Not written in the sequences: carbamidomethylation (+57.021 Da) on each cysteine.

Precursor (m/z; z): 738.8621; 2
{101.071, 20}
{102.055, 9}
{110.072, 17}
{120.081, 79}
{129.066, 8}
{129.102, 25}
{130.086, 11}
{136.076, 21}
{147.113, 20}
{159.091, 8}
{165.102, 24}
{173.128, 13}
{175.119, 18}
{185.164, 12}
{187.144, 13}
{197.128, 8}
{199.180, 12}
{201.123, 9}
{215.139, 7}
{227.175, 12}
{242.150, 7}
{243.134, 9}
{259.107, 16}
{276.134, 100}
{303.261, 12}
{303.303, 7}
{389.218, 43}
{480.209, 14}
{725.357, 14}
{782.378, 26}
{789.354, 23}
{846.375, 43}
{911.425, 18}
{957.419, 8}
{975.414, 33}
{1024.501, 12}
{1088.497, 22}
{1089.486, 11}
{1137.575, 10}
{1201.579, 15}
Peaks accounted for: 175.12 y1 +R, 789.35 y7, 846.38 y8 +G, 975.41 y9 +E, 1088.50 y10 +L, 1201.58 y11 +L, 276.13 b2 +FQ, 389.22 b3 +L, 725.36 y7-CH4SO, 782.38 y8-CH4SO, 911.43 y9-CH4SO, 957.42 y9-H2O, 1024.50 y10-CH4SO, 259.11 b2-NH3, 199.18 internal LL-CO, 215.14 internal LE-CO, 227.18 internal LL, 242.15 internal QL, 243.13 internal LE, 101.07 immonium Q, 102.06 immonium E, 120.08 immonium F
Best candidate: FQLLEGPPESM(+15.99)GR
Certainty: near certain
PTMs: oxidation on M11
Precursor error: +1.2 ppm
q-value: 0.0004
Protein match: Rab GDP dissociation inhibitor alpha (GDI1, P31150)
Location: 56-68
Species: Homo sapiens
Measured neutral mass: 1475.710 Da

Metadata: Organism(s): Homo sapiens. Sample details: material: brain tissue; clinical group: control. Digestion enzyme: trypsin. Spectra from Q Exactive HF, fragmentation method HCD.